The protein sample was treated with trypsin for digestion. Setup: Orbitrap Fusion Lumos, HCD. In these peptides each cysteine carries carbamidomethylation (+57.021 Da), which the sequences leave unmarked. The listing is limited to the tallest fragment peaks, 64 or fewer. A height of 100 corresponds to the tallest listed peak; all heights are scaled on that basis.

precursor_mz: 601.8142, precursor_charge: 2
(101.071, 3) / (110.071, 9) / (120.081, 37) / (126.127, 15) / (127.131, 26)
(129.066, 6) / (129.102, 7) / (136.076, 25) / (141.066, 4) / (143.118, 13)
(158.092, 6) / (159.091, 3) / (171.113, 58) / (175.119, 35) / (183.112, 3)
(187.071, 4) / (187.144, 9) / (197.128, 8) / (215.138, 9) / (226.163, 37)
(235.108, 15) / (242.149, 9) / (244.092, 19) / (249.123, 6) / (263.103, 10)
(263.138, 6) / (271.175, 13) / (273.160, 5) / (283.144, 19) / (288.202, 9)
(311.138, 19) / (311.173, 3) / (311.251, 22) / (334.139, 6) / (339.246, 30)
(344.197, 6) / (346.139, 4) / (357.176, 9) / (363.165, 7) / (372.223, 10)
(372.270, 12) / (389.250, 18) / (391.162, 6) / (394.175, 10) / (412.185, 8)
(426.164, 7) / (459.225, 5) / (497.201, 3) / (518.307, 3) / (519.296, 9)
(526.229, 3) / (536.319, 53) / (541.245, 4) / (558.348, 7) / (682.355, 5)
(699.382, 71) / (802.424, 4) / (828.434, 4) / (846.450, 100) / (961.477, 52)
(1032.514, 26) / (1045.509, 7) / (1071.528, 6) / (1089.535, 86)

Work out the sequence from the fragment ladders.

The precursor's neutral mass is 1201.614 Da, given m/z 601.8142 and charge 2+.

We read the y series from the C-terminus, starting from water plus a proton (19.018):
y1 175.119: +156.101 = R
y2 288.202: +113.083 = L/I
y3 389.250: +101.048 = T
y4 536.319: +147.069 = F
y5 699.382: +163.063 = Y
y6 846.450: +147.068 = F
y7 961.477: +115.027 = D
y8 1032.514: +71.037 = A
y9 1089.535: +57.021 = G
From the last y ion to the intact peptide (MH+): 113.09 = L/I

b-ion ladder, read starting at the N-terminus, from a single proton (1.007):
b2 171.113: +170.106 = possibly A + V, or G + L/I
b3 242.149: +71.036 = A
b4 357.176: +115.027 = D

The matching peptide is LGADFYFTIR; 1201.613 Da is its calculated mass. Note that the steps do not separate L from I.

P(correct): 99%
Annotated peaks: 101.071 = int. GA-CO; 120.081 = immonium F; 129.066 = int. GA; 136.076 = immonium Y; 143.118 = a2; 158.092 = y1-NH3; 171.113 = b2; 175.119 = y1; 187.071 = int. AD; 187.144 = int. TI-CO; 197.128 = int. TI-H2O; 215.138 = int. TI; 235.108 = int. DF-CO; 242.149 = b3; 244.092 = int. GAD; 249.123 = int. FT; 263.103 = int. DF; 271.175 = y2-NH3; 283.144 = int. FY-CO; 288.202 = y2; 311.138 = int. FY; 334.139 = int. ADF; 357.176 = b4; 372.223 = y3-NH3; 389.250 = y3; 391.162 = int. GADF; 394.175 = int. YFT-H2O; 412.185 = int. YFT; 426.164 = int. DFY; 497.201 = int. ADFY; 518.307 = y4-H2O; 519.296 = y4-NH3; 536.319 = y4; 682.355 = y5-NH3; 699.382 = y5; 828.434 = y6-H2O; 846.450 = y6; 961.477 = y7; 1032.514 = y8; 1071.528 = y9-H2O; 1089.535 = y9